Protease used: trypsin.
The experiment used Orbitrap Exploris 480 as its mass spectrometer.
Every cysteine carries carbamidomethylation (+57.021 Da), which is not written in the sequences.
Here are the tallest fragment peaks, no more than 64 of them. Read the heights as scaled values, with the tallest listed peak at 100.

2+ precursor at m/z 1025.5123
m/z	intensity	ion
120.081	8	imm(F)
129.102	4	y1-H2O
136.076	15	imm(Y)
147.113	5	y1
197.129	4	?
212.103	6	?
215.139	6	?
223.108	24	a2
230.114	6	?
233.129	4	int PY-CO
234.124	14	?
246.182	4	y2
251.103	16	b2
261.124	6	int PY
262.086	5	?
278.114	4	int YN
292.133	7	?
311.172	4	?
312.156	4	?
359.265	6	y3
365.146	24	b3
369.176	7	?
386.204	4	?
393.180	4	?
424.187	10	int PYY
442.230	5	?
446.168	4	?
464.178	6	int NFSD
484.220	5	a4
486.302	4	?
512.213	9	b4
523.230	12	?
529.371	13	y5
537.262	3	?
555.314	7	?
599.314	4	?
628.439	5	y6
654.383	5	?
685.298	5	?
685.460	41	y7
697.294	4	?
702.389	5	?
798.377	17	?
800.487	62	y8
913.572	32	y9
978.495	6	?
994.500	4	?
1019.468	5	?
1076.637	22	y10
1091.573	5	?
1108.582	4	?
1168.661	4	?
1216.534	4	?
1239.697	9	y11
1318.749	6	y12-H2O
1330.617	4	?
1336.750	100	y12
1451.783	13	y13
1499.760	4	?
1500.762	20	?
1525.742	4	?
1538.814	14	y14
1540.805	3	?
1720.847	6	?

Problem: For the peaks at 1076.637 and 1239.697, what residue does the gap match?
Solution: The two peaks differ by 163.060; this matches tyrosine (Y), residue mass 163.063.

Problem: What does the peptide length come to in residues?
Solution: Its length is 18 residues.

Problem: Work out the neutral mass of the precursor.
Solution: 2049.010 Da. Working: subtract the proton mass 1.00728 from the m/z, then multiply by 2.

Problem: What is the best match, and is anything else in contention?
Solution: SYNFSDPYYIDGVGLLVK [firm]

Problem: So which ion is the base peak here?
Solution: m/z 1336.750 = y12; the last 12 residues (PYYIDGVGLLVK), charge 1+.

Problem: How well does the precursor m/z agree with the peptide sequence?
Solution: With a calculated m/z of 1025.5120, the error comes to +0.3 ppm.